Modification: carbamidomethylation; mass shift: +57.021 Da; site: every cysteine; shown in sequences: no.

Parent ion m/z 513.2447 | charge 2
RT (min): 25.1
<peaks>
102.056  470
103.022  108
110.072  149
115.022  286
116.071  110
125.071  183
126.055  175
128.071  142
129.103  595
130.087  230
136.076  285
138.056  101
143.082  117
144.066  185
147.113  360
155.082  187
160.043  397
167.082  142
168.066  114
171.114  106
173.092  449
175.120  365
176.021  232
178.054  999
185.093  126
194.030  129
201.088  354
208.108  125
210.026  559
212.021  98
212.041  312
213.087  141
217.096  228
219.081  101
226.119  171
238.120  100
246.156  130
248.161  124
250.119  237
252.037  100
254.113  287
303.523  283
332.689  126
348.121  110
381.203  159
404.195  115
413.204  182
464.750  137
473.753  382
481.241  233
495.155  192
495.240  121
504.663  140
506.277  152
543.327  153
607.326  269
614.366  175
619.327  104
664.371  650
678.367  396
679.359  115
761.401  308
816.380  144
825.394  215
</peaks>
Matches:
* AEM[Oxidation]ATM[Oxidation]IAR - firm, 98%
PTMs: oxidation on M3 and oxidation on M6
Formula: C40H72N12O15S2
Calculated mass: 1024.4682 Da
Backbone bonds with an ion: 6 of 8
Observed mass: 1024.475 Da
Peaks accounted for:
* 175.12 = y1
* 246.16 = y2
* 506.28 = y4
* 607.33 = y5
* 678.37 = y6
* 825.39 = y7
* 413.20 = y7^2
* 201.09 = b2
* 348.12 = b3
* 543.33 = y5-CH4SO
* 614.37 = y6-CH4SO
* 761.40 = y7-CH4SO
* 381.20 = y7-CH4SO^2
* 404.20 = y7-H2O^2
* 173.09 = a2
* 481.24 = precursor-CH4SO^2
* 102.06 = imm(E)

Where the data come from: Sample from Cohnella sp. Experimental condition: strain: 56 VKM B-36720; genome: JAZDQE000000000; material: culture supernatant (secretome); extract: in-gel tryptic digest. The proteins underwent trypsin digestion. The instrument was Q Exactive HF, and the fragmentation method was HCD.